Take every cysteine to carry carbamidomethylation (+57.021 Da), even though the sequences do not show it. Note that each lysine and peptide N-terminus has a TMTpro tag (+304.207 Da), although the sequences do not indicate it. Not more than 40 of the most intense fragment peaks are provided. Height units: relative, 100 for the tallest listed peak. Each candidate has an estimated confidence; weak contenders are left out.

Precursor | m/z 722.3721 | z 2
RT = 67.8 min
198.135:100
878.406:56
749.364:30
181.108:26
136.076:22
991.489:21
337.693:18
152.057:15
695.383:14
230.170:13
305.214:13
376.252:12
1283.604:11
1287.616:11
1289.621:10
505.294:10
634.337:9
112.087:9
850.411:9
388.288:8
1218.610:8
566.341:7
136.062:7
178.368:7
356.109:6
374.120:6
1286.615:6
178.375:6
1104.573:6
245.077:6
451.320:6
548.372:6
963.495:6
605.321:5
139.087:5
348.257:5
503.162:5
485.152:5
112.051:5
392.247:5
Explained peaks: 451.320 = y1+ +K; 695.383 = y3+ +ED; 376.252 = b1+ +A; 505.294 = b2+ +E; 634.337 = b3+ +E; 749.364 = b4+ +D; 878.406 = b5+ +E; 348.257 = a1+; 850.411 = a5+; 356.109 = internal EED-H2O; 374.120 = internal EED; 503.162 = internal EEDE; 305.214 = tag ion
Putative IDs:
1) AEEDEDK, fairly confident
Monoisotopic mass: 1442.7386 Da
Intensity explained: 34%
Bonds covered: 6 of 6
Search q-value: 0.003
Protein: Palmitoyltransferase ZDHHC5 (Zdhhc5, Q8VDZ4)
Residues: 76-82
Residues the ladder does not order: none

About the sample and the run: Species of origin: Mus musculus. Digestion of the proteins employed trypsin. The instrument was Orbitrap Fusion Lumos, and the fragmentation method was HCD.